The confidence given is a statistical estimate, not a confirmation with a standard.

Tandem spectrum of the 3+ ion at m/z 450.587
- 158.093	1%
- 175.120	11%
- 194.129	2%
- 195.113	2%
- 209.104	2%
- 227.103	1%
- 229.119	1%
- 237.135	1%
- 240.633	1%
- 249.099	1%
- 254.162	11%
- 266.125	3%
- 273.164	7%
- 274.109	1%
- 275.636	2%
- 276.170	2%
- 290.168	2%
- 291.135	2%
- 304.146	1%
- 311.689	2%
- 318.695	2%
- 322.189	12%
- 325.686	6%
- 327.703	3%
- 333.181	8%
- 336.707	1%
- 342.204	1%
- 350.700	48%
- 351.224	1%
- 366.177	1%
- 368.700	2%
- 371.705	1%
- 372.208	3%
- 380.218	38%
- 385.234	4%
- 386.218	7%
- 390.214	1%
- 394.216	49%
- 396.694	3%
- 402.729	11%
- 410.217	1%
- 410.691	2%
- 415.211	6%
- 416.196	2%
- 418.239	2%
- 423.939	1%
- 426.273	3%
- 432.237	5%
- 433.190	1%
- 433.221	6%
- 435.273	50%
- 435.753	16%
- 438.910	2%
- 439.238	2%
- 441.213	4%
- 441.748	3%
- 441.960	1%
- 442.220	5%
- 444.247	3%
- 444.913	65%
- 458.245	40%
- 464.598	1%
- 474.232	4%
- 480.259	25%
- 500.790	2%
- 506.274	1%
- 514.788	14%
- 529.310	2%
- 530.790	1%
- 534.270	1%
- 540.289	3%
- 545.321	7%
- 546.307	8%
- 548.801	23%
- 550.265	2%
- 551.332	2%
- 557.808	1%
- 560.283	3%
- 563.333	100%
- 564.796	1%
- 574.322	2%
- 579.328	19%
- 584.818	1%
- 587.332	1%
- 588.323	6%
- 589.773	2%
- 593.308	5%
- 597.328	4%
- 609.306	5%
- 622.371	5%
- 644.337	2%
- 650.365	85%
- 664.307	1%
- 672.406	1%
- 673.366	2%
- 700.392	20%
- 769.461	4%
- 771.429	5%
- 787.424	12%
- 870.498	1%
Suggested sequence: PRPEVAHQLFR - 99%
PTMs: none; Formula: C61H96N20O15; Theoretical neutral mass: 1348.7364 Da; Bond coverage: 9 of 10; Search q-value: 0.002; Source protein: Zinc finger and SCAN domain-containing protein 10 (Zscan10, Q3URR7); Observed mass: 1348.739 Da; Stretches of unproven order: P3-E4
Assignments: 158.093 (y1-17); 175.120 (y1); 209.104 (internal-AH); 227.103 (internal-PE); 229.119 (internal-EV); 237.135 (b2-17); 240.633 (b4(2+)); 254.162 (b2); 266.125 (internal-HQ); 290.168 (b5(2+)); 322.189 (y2); 325.686 (b6(2+)); 350.700 (y5(2+)); 386.218 (y6(2+)); 394.216 (b7(2+)); 418.239 (y10(3+)); 435.273 (y3); 435.753 (y7(2+)); 444.913 (p-17(3+)); 458.245 (b8(2+)); 480.259 (b4); 506.274 (b9-17(2+)); 514.788 (b9(2+)); 534.270 (internal-PEVAH); 540.289 (y9-17(2+)); 545.321 (y4-18); 546.307 (y4-17); 548.801 (y9(2+)); 551.332 (a5); 563.333 (y4); 579.328 (b5); 588.323 (b10(2+)); 622.371 (a6); 650.365 (b6); 700.392 (y5); 771.429 (y6); 787.424 (b7); 870.498 (y7)

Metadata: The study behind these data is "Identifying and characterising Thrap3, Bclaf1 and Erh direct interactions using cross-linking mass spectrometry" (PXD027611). Sample source (organism): Mus musculus. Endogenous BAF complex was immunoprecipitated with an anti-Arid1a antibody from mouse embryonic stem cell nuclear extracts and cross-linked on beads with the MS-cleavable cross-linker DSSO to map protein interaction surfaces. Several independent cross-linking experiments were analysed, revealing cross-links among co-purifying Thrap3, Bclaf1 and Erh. The sample: strain: mouse embryonic stem cells; material: nuclear extract; treatment: DSSO cross-linking; extract: anti-ARID1A immunoprecipitation, high-pH reversed-phase fractionated. Digestion of the proteins employed trypsin. Instrument used: Orbitrap Fusion Lumos. Fragmentation used: CID.